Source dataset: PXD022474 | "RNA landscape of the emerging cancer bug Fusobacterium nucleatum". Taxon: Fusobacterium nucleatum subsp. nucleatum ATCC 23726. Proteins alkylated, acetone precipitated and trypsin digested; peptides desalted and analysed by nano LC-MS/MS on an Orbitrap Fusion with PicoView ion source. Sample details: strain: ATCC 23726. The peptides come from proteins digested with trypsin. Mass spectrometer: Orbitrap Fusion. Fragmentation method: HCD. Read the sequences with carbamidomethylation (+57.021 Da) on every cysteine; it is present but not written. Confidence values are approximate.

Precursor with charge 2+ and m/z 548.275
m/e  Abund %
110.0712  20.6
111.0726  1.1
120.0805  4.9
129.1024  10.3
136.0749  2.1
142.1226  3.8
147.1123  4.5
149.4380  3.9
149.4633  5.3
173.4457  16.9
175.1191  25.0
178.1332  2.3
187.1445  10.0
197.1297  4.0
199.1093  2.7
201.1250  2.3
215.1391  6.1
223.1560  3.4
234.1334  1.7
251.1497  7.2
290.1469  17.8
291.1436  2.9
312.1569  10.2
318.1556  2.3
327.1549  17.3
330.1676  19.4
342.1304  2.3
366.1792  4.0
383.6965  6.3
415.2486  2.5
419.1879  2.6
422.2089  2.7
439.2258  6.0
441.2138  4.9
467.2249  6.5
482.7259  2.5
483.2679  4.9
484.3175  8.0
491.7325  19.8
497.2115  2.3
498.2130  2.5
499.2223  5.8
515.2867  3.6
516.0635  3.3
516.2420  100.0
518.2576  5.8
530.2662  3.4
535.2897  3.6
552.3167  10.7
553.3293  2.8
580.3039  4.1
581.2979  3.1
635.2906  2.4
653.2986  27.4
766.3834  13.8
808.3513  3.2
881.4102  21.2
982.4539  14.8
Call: ITDLHPEDR (99%)
Elemental formula: C46H74N14O17
Calculated monoisotopic mass: 1094.5356 Da
Share of listed intensity explained: 75%
Protein: 4-hydroxy-3-methylbut-2-enyl diphosphate reductase (ispH, Q8RI52)
Location: 617-625
Protein's organism: Fusobacterium nucleatum
Measured neutral mass: 1094.535 Da
Fragment matches: 110.0712 (imm(H)) | 175.1191 (y1+) | 187.1445 (a2+) | 197.1297 (b2-H2O+) | 215.1391 (b2+) | 223.1560 (internal LH-CO) | 251.1497 (internal LH) | 290.1469 (y2+) | 312.1569 (b3-H2O+) | 327.1549 (y5++) | 330.1676 (b3+) | 342.1304 (internal PED) | 366.1792 (internal DLH) | 383.6965 (y6++) | 419.1879 (y3+) | 441.2138 (y7++) | 467.2249 (internal TDLH) | 482.7259 (y8-H2O++) | 491.7325 (y8++) | 516.2420 (y4+) | 552.3167 (a5+) | 580.3039 (b5+) | 635.2906 (y5-H2O+) | 653.2986 (y5+) | 766.3834 (y6+) | 881.4102 (y7+) | 982.4539 (y8+)